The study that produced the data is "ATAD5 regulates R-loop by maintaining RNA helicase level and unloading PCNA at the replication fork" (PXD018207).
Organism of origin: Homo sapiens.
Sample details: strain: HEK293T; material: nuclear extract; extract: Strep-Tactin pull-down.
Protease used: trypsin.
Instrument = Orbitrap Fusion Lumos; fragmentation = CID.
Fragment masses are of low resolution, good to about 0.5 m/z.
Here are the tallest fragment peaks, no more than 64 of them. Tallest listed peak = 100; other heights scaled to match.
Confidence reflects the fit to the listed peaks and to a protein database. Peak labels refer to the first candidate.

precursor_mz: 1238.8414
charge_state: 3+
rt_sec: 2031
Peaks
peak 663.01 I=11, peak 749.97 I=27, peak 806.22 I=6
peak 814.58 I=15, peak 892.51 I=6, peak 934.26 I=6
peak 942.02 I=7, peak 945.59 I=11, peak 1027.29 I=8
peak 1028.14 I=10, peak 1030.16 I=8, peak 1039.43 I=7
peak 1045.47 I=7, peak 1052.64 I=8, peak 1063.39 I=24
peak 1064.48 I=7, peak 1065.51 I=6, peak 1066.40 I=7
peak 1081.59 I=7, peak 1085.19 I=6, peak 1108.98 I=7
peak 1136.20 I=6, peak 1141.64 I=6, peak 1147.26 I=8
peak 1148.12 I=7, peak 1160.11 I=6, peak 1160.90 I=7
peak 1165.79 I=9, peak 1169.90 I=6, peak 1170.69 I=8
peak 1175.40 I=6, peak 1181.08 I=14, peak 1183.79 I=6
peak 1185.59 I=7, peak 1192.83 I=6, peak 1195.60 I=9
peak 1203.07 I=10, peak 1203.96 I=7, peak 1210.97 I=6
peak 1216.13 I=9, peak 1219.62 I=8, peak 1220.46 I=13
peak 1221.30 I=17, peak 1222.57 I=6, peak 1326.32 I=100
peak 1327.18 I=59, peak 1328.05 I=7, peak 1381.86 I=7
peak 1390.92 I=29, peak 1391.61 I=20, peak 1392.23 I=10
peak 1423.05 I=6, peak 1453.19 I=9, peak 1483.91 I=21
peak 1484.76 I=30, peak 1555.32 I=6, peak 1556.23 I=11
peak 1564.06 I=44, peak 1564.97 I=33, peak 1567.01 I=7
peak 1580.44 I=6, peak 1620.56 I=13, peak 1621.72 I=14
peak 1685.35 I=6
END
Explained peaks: 663.01 is y10++; 749.97 is y12++; 814.58 is y13++; 945.59 is y15++; 1039.43 is y17++; 1326.32 is y22++; 1390.92 is y23++; 1483.91 is y24++; 1564.06 is y25++; 1685.35 is y27++; 934.26 is b7+; 1063.39 is b8+; 1108.98 is b18++; 1045.47 is b8-H2O+; 1620.56 is b13-NH3+ or y26++; 1064.48 is b8+ iso1
Best hit: GC(+57.02)QEIC(+57.02)WEPTSC(+57.02)Q(+0.98)TSYVESSPC(+57.02)QTSC(+57.02)YRPR (moderate, 80%)
Precursor neutral mass: 3713.502 Da